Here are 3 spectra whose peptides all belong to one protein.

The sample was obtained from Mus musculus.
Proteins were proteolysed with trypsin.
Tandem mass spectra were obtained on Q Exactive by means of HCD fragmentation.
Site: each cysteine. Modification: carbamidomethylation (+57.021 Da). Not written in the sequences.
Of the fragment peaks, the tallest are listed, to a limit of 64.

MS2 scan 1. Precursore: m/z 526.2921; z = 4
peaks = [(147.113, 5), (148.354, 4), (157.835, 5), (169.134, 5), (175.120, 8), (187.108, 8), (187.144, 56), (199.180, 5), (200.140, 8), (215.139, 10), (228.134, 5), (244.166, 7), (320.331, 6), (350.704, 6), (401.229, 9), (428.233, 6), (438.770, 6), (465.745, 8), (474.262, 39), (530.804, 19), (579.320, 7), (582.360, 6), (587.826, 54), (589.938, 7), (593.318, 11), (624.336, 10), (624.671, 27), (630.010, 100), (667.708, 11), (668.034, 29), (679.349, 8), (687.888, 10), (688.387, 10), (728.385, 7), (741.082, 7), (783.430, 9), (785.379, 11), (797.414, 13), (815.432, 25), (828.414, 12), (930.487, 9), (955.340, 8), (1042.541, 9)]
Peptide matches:
1. TLLRDESLNIFQNLNRR - 99%
Peak annotations: y15+++ (630.010); a2 (187.144); y9++ (587.826); y7++ (474.262); b7 (815.432); y8++ (530.804); b7-H2O (797.414); y16+++ (667.708); y11++ isotope (688.387); y11++ (687.888); b2 (215.139); b9 (1042.541); y6-NH3 (783.430); y7-NH3 (930.487); internal LN-CO (200.140); y7-NH3++ (465.745); y1 (175.120); b6 (728.385); y9-NH3++ (579.320); y3-NH3 (428.233); internal LN (228.134)

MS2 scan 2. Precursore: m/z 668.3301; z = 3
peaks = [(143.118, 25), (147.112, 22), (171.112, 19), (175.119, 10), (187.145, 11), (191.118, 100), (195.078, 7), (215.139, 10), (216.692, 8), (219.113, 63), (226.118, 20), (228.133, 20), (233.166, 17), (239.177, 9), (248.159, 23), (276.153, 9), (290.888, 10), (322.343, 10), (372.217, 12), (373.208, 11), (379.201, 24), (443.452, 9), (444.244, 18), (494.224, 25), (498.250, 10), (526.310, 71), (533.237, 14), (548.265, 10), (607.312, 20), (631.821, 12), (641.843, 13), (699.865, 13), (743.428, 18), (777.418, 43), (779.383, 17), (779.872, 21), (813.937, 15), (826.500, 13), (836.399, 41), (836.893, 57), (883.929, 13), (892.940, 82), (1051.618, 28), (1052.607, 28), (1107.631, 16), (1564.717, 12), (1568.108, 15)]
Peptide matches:
1. AFLNCDRYSVGLLDMTK - 99%
Peak annotations: a2 (191.118); y15++ (892.940); b2 (219.113); y7 (777.418); y14++ (836.399); y4 (494.224); y3 (379.201); y2 (248.159); y1 (147.112); y5 (607.312); internal LN (228.133); y13++ (779.383); y15-H2O++ (883.929); y11++ (641.843)
Looks chimeric with: GLIPQLIGVAPEK, 2+, precursor 667.91. Ions: b2 (171.112); y2 (276.153); y3 (373.208); y4 (444.244); y8 (826.500); y10 (1051.618)

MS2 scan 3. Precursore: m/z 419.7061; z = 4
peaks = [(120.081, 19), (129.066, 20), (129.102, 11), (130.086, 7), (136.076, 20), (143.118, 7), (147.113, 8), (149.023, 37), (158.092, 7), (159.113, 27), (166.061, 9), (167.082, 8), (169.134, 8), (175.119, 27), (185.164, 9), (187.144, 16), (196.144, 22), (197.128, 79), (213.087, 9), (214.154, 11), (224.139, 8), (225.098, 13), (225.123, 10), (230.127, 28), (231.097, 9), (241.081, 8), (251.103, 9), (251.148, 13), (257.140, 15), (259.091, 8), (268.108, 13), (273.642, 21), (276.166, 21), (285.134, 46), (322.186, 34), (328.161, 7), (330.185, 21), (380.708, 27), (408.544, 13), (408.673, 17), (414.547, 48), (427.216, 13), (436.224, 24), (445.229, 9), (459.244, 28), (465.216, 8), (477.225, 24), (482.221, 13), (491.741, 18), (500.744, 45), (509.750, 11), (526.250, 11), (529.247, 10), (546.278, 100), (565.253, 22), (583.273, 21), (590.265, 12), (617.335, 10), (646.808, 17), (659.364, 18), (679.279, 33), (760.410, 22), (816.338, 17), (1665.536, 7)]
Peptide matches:
1. VFHLSYLHNCETR - 99%
Peak annotations: y5 (679.279); y1 (175.119); y11+++ (477.225); y2 (276.166); imm Y (136.076); imm F (120.081); y6 (816.338); y6++ (408.673); y10++ (646.808); y9++ (590.265); y12+++ (526.250); y7++ (465.216); y1-NH3 (158.092)
Looks chimeric with: QIEETLSHFR, 3+, precursor 420.55. Ions: y2 (322.186); y3 (459.244); y4 (546.278); y5 (659.364); y6 (760.410)

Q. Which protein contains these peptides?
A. Rod cGMP-specific 3',5'-cyclic phosphodiesterase subunit alpha (Pde6a, P27664).

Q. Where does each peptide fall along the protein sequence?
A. VFHLSYLHNCETR (224-236), AFLNCDRYSVGLLDMTK (268-284), TLLRDESLNIFQNLNRR (637-653).

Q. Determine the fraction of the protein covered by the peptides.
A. Coverage = 47/859 residues = 5%.